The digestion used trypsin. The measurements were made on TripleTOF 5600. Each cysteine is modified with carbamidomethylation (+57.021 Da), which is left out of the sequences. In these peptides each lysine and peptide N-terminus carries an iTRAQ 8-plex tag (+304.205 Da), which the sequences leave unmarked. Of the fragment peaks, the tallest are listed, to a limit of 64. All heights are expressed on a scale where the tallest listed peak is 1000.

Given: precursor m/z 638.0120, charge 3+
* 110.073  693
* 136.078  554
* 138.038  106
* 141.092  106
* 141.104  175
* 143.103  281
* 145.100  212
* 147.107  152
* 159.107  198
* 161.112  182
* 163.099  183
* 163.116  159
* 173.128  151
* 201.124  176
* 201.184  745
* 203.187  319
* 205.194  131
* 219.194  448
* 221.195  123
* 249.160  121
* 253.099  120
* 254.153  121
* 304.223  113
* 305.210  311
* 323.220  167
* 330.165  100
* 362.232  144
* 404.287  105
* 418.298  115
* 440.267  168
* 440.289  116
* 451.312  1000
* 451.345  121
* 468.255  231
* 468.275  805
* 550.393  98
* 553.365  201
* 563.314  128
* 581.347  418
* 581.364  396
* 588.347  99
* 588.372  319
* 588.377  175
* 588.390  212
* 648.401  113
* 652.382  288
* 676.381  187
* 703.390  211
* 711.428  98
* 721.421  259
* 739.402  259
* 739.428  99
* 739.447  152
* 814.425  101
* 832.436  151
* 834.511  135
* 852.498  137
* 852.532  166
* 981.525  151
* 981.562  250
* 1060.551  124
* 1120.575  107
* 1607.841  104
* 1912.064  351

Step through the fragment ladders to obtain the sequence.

The precursor ion at m/z 638.0120 carries charge 3+, so its neutral mass is 1911.014 Da.

y ions, from the C-terminus, starting at water plus a proton (19.018):
y1 451.312: +432.294 = K(+304.21)
y2 588.377: +137.065 = H
y3 703.390: +115.013 = D
y4 832.436: +129.046 = E
y6 1060.551: +228.115 = maybe D + L/I, or E + V; order not shown
Final y -> MH+: 851.47 = an unread stretch

We read the b series from the N-terminus, starting from a proton (1.007):
b1 468.275: +467.268 = Y with the terminal +304.21
b2 581.364: +113.089 = L/I
b4 739.428: +158.064 = maybe A + S, or G + T; order not shown
b5 852.498: +113.070 = L/I

Putting the steps together: YL[gap 158.064]L[gap 228.115]EDHK. This is not a full sequence. I and L are not distinguished.

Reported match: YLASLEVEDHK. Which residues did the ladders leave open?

158.064 = AS (calculated 158.069)
228.115 = EV (calculated 228.111)
The peptide's calculated mass is 1911.056 Da.

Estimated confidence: almost certain
Peak identities:
451.312,y1
468.275,b1
110.073,imm H
136.078,imm Y
581.364,b2
1912.064,p
305.210,whole tag
721.421,b4-H2O
981.562,b6
703.390,y3
553.365,a2
588.377,y2
832.436,y4
852.498,b5
834.511,b5-H2O
1060.551,y6
440.289,a1
814.425,y4-H2O
330.165,int. SLE
739.428,b4
711.428,a4